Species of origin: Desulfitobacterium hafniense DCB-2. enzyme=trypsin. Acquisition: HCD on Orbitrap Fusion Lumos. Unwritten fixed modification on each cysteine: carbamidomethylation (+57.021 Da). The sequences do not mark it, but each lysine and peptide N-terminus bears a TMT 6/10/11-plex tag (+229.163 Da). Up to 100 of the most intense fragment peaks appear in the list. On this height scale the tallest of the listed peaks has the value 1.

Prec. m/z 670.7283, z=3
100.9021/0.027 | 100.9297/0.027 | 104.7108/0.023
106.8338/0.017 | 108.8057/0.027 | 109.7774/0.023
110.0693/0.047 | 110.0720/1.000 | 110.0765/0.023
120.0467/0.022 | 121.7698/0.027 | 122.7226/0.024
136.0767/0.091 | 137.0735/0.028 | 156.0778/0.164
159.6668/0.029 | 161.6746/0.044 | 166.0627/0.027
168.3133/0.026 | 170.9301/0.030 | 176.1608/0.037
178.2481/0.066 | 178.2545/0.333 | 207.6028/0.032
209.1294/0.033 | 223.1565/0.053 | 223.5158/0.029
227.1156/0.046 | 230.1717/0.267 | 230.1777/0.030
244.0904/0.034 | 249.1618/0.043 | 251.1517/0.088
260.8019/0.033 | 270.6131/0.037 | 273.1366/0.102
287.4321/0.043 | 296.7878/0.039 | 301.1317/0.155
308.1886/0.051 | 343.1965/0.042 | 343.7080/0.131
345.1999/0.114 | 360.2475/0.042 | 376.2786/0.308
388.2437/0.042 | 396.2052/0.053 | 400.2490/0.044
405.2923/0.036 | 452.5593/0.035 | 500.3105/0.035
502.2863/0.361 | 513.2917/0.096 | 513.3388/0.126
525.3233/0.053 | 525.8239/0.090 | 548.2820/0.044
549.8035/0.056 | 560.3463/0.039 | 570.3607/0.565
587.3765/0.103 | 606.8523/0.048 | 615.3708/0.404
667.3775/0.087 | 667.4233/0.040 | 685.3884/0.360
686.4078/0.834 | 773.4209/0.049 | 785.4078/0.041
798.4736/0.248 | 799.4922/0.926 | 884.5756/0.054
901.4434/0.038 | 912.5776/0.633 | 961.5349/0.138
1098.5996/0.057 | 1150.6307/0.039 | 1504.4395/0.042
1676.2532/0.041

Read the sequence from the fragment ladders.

The precursor is at m/z 670.7283, its charge is 3+, and its neutral mass is 2009.163 Da.

Series: y; read from: C-terminus; start: water plus a proton (19.018):
y1 376.2786: +357.2608 = K(+229.16)
y2 513.3388: +137.0602 = H
y3 570.3607: +57.0219 = G
y4 685.3884: +115.0277 = D
y5 798.4736: +113.0852 = L/I
y6 961.5349: +163.0613 = Y
y7 1098.5996: +137.0647 = H
MH+ minus the last y ion: 911.57 = an unresolved gap

The b series goes from the N-terminus, and its starting value is a proton (1.007):
b2 388.2437: +387.2364 = a gap that may be A + S, or G + T, after taking off the terminal +229.16 (this step gives no order)
b3 502.2863: +114.0426 = N
b4 615.3708: +113.0845 = L/I
b5 686.4078: +71.0370 = A
b6 799.4922: +113.0844 = L/I
b7 912.5776: +113.0854 = L/I

So far the sequence reads <gap 387.2364>NLALLHYLDGHK, with masses in place of the unread parts. L is written for L/I.

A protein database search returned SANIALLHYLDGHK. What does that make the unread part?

387.2364 = (+229.16)-SA (calculated 387.232)
Whole peptide: calculated 2009.146 Da, measured 2009.163.

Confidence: confident, 99%
What each peak is: 110.07 is imm(H), 136.08 is imm(Y), 223.16 is int. LH-28, 230.17 is whole tag, 251.15 is int. LH, 273.14 is int. HY-28, 301.13 is int. HY, 343.20 is y4^2+, 360.25 is a2, 376.28 is y1, 388.24 is b2, 502.29 is b3, 513.34 is y2, 525.32 is b8^2+, 549.80 is y7^2+, 570.36 is y3, 587.38 is a4, 606.85 is b9^2+, 615.37 is b4, 667.38 is y4-18, 685.39 is y4, 686.41 is b5, 798.47 is y5, 799.49 is b6, 912.58 is b7, 961.53 is y6, 1098.60 is y7